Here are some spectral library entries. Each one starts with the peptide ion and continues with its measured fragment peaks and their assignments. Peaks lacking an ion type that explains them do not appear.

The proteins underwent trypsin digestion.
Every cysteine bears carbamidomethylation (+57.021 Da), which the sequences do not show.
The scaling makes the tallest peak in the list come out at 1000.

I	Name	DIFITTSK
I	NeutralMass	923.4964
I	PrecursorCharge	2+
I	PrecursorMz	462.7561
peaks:
74.060; 45 (T immonium) / 84.081; 292 (K-NH3 immonium) / 86.096; 1000 (L/I immonium) / 120.081; 161 (F immonium) / 129.102; 242 (y(1)-H2O) /
130.086; 112 (y(1)-NH3) / 147.113; 179 (y(1)) / 201.123; 382 (a(2)) / 229.118; 48 (b(2)) / 234.145; 22 (y(2)) /
335.192; 48 (y(3)) / 436.238; 66 (y(4)) / 549.323; 38 (y(5)) / 696.391; 66 (y(6))
END
Confidence: very strong

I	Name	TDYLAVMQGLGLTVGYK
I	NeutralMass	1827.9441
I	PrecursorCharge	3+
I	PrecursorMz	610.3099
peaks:
84.043; 58 (Q-NH3 immonium) / 86.094; 195 (L/I immonium) / 380.137; 308 (b(3)) / 430.207; 47 (internal AVMQ) / 466.257; 224 (y(4)) /
493.219; 149 (b(4)) / 546.245; 87 (b(5)-H2O) / 564.257; 386 (b(5)) / 567.323; 97 (y(5)) / 575.304; 79 (y(11)-NH3 2+) /
635.333; 72 (a(6)) / 645.315; 96 (b(6)-H2O) / 663.323; 583 (b(6)) / 680.384; 143 (y(6)) / 737.433; 340 (y(7)) /
794.362; 66 (b(7)) / 850.497; 184 (y(8)) / 907.517; 1000 (y(9)) / 979.459; 154 (b(9)) / 1017.556; 116 (y(10)-H2O) /
1018.557; 217 (y(10)-NH3) / 1035.584; 53 (y(10)) / 1166.622; 59 (y(11))
END
Confidence: very strong